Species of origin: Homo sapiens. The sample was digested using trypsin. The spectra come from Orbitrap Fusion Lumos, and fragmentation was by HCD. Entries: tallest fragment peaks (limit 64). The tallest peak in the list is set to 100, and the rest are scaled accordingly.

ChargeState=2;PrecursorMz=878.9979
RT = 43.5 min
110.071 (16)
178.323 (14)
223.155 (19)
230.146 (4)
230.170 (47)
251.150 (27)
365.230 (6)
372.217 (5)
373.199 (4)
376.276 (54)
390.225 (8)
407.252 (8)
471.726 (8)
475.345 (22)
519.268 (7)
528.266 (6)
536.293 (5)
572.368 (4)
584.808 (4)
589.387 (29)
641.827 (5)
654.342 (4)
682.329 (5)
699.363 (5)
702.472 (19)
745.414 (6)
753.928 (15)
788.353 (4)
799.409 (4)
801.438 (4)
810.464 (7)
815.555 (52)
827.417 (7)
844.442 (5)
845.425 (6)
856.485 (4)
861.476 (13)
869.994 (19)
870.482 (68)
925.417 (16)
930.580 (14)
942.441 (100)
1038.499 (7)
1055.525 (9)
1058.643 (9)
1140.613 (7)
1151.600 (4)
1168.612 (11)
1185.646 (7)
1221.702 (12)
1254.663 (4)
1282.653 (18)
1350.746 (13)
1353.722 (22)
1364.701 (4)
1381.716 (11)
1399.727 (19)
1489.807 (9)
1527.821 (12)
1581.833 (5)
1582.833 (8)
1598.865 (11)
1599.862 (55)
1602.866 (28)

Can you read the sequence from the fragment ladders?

The precursor has m/z 878.9979 and charge 2+, which gives a neutral mass of 1755.981 Da.

y series, C-terminal residue first, counted from water plus a proton (19.018):
y1 376.276: +357.258 = K(+229.16)
y2 475.345: +99.069 = V
y3 589.387: +114.042 = N
y4 702.472: +113.085 = L/I
y5 815.555: +113.083 = L/I
y6 930.580: +115.025 = D
y7 1058.643: +128.063 = Q
y8 1221.702: +163.059 = Y
y9 1350.746: +129.044 = E
The whole peptide (MH+) lies 406.24 above the last y ion, matching a gap, left open

b ladder (N-terminus first), start = proton (1.007):
b2 251.150: +250.143 = a gap, perhaps H + L/I
b3 407.252: +156.102 = R
b4 536.293: +129.041 = E
b5 699.363: +163.070 = Y
b6 827.417: +128.054 = Q
b7 942.441: +115.024 = D
b8 1055.525: +113.084 = L/I
b9 1168.612: +113.087 = L/I
b10 1282.653: +114.041 = N
b11 1381.716: +99.063 = V
(MH+ - H2O) less the final b ion: 357.26 = K(+229.16)

Combined: <250.143>REYQDLLNVK[TMT6plex]. These steps give only the mass of each gap. Leu and Ile weigh the same, so both are written L.

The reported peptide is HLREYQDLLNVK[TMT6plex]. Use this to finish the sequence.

250.143: HL, 250.143 by calculation
The whole peptide comes to 1755.983 Da, against 1755.981 measured.

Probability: 0.99
What each peak is: immonium H = 110.071, a_2 = 223.155, tag ion = 230.170, b_2 = 251.150, y_1 = 376.276, b_3-17 = 390.225, b_3 = 407.252, b_7^2 = 471.726, y_2 = 475.345, b_4-17 = 519.268, b_8^2 = 528.266, b_4 = 536.293, b_9^2 = 584.808, y_3 = 589.387, b_10^2 = 641.827, b_5-17 = 682.329, b_5 = 699.363, y_4 = 702.472, y_10-17^2 = 745.414, y_10^2 = 753.928, y_11^2 = 810.464, y_5 = 815.555, b_6 = 827.417, prec-18^2 = 869.994, prec-17^2 = 870.482, b_7-17 = 925.417, y_6 = 930.580, b_7 = 942.441, b_8-17 = 1038.499, b_8 = 1055.525, y_7 = 1058.643, a_9 = 1140.613, b_9 = 1168.612, y_8 = 1221.702, a_10 = 1254.663, b_10 = 1282.653, y_9 = 1350.746, a_11 = 1353.722, b_11-17 = 1364.701, b_11 = 1381.716